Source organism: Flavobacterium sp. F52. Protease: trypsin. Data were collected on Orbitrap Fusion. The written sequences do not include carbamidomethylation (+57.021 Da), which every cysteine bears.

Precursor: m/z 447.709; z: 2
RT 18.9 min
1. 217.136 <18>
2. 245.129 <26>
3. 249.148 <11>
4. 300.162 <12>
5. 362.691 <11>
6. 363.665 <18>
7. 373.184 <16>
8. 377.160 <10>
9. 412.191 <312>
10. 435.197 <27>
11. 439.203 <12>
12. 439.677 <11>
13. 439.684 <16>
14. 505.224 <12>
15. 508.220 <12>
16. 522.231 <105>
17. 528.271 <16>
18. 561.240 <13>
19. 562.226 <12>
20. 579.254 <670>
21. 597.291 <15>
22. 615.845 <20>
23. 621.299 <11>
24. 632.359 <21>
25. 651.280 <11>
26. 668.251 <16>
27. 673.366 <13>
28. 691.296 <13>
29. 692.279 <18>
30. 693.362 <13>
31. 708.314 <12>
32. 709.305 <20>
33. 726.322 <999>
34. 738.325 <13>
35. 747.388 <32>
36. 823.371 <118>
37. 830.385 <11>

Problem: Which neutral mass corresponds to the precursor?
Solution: 893.403 Da [(m/z − 1.00728) × 2].

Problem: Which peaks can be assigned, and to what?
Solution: 435.197 = y3 +MER | 522.231 = y4 +S | 579.254 = y5 +G | 726.322 = y6 +F | 363.665 = y6²⁺ | 823.371 = y7 +P | 412.191 = y7²⁺ | 373.184 = b4 | 561.240 = y5-H2O | 562.226 = y5-NH3 | 708.314 = y6-H2O | 245.129 = internal PF

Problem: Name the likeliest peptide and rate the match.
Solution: APFGSMER
Confidence: very high
Other contenders: -

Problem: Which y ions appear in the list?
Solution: y3, y4, y5, y6 and y7.

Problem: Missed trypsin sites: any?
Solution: None were missed.

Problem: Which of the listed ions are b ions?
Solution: b4.